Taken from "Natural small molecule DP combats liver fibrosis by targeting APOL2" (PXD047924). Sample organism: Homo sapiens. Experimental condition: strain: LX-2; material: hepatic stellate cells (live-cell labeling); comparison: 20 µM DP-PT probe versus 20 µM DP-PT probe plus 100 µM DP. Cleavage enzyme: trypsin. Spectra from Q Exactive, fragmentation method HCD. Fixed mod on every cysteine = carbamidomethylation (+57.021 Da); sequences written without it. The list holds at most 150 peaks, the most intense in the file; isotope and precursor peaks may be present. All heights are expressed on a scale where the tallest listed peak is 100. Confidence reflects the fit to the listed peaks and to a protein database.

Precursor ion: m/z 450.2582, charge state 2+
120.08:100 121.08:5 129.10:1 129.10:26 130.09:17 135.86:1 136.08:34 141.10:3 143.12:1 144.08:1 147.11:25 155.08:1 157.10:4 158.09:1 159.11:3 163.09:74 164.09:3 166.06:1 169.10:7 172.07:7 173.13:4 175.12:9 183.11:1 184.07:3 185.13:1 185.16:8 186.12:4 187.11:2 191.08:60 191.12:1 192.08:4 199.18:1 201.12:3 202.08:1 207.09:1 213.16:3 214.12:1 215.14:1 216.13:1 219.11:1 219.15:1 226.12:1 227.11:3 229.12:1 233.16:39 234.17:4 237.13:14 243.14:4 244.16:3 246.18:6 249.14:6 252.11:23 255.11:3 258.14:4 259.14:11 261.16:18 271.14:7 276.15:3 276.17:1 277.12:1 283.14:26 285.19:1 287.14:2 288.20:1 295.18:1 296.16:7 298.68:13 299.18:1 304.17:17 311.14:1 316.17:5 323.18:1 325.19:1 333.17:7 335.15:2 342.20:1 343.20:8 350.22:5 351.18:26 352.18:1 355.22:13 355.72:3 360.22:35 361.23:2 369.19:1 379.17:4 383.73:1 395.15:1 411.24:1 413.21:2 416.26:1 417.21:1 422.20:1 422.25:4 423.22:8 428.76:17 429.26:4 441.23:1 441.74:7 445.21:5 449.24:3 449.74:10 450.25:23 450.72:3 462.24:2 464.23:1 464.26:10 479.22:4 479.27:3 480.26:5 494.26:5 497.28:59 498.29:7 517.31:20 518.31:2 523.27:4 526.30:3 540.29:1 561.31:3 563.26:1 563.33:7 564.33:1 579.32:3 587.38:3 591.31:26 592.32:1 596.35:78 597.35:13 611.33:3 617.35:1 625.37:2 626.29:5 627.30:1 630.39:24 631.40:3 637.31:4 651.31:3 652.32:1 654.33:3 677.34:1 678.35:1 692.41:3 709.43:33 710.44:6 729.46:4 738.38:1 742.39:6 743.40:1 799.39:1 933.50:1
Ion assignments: 120.08 [imm(F)], 121.08 [imm(F) 13C], 129.10 [y1-H2O], 130.09 [y1-NH3], 147.11 [y1], 163.09 [a1], 164.09 [a1 13C], 185.16 [int LV-CO], 186.12 [int NV-CO], 191.08 [b1], 192.08 [b1 13C], 213.16 [int LV], 214.12 [int NV], 237.13 [int VH], 246.18 [y2], 249.14 [y4++], 252.11 [int HN], 276.17 [a2], 298.68 [y5++], 299.18 [y5++ 13C], 304.17 [b2], 343.20 [y3-NH3], 350.22 [int LVH], 351.18 [int VHN], 352.18 [int VHN 13C], 355.22 [y6++], 355.72 [y6++ 13C], 360.22 [y3], 361.23 [y3 13C], 441.74 [prec-NH3++], 450.25 [int VHNV], 464.26 [int LVHN], 479.27 [y4-H2O], 480.26 [y4-NH3], 497.28 [y4], 498.29 [y4 13C], 540.29 [b4], 579.32 [y5-NH3], 596.35 [y5], 597.35 [y5 13C], 637.31 [b5-NH3], 654.33 [b5], 692.41 [y6-NH3], 709.43 [y6], 710.44 [y6 13C]
Call: [Carbamyl]-FLVHNVK
Match confidence: 85%
Alternative assignments: nothing close
Chemical formula: C42H66N12O10 | Error: -0.7 ppm | Explained intensity: 62% | Cleavages seen: 6 of 6 | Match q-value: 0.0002 | Protein's organism: Homo sapiens | Measured neutral mass: 898.502 Da